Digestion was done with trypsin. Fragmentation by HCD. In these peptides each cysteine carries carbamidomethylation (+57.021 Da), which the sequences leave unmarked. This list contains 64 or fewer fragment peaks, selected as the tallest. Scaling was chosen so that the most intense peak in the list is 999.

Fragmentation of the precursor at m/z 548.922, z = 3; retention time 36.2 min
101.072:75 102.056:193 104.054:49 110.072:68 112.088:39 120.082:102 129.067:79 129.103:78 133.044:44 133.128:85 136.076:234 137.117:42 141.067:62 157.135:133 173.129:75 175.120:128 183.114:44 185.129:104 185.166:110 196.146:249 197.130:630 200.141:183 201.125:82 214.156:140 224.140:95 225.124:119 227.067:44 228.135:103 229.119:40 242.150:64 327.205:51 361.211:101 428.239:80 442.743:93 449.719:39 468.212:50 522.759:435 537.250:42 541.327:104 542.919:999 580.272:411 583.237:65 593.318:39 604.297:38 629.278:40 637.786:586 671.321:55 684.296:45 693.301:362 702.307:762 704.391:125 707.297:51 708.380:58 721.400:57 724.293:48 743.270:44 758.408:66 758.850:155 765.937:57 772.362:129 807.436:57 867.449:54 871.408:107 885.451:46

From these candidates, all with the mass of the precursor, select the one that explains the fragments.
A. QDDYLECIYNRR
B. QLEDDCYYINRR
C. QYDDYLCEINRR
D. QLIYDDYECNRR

Choose B, QLEDDCYYINRR. The b and y ion matches total 4 for A, 9 for B, 2 for C and 4 for D.

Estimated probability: 0.99
Peak annotations: 101.072 -> a1; 102.056 -> immonium E; 112.088 -> immonium R-NH3; 133.044 -> immonium C(cam); 136.076 -> immonium Y; 175.120 -> y1; 200.141 -> int. IN-CO; 214.156 -> a2; 224.140 -> b2-H2O; 225.124 -> b2-NH3; 228.135 -> int. IN; 242.150 -> b2; 361.211 -> y5++; 428.239 -> y3-NH3; 442.743 -> y6++; 468.212 -> b4-H2O; 522.759 -> y7++; 541.327 -> y4-NH3; 542.919 -> precursor-H2O+++; 580.272 -> y8++; 583.237 -> b5-H2O; 629.278 -> y9-NH3++; 637.786 -> y9++; 693.301 -> y10-H2O++; 702.307 -> y10++; 704.391 -> y5-NH3; 743.270 -> b6-H2O; 758.850 -> y11++; 867.449 -> y6-NH3